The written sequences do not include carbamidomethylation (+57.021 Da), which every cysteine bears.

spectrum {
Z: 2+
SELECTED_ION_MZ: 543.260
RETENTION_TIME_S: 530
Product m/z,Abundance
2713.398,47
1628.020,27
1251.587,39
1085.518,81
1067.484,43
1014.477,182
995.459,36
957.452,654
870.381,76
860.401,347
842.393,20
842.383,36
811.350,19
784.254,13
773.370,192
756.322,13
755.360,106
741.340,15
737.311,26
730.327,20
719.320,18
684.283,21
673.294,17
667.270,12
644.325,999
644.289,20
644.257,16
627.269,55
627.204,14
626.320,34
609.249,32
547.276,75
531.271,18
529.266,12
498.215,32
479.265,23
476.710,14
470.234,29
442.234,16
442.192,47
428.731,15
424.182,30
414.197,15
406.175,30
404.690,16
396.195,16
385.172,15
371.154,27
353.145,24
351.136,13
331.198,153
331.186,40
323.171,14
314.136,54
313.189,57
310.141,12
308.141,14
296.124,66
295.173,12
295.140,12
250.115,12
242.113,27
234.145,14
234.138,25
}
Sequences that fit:
* AGPSEPSEPSK	secure
PTMs: none; Elemental formula: C45H72N12O19; Theoretical neutral mass: 1084.5037 Da; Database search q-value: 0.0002; Neutral mass: 1084.505 Da
Peak assignments: 234.145 = y2, 331.198 = y3, 547.276 = y5, 644.325 = y6, 773.370 = y7, 860.401 = y8, 957.452 = y9, 1014.477 = y10, 442.192 = b5, 313.189 = y3-H2O, 442.234 = y4-H2O, 529.266 = y5-H2O, 626.320 = y6-H2O, 755.360 = y7-H2O, 842.393 = y8-H2O, 295.140 = b4-H2O, 424.182 = b5-H2O, 737.311 = b8-H2O, 414.197 = a5, 1085.518 = p, 242.113 = int. GPS, 296.124 = int. PSE-H2O, 314.136 = int. PSE, 371.154 = int. GPSE

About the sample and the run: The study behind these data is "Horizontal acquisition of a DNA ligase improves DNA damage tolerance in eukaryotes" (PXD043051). Organism of origin: Adineta vaga. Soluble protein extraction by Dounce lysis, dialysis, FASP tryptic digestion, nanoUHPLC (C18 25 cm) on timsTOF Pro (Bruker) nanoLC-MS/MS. The sample: material: whole animal soluble protein extract. The digestion used trypsin. The spectra were recorded on timsTOF Pro.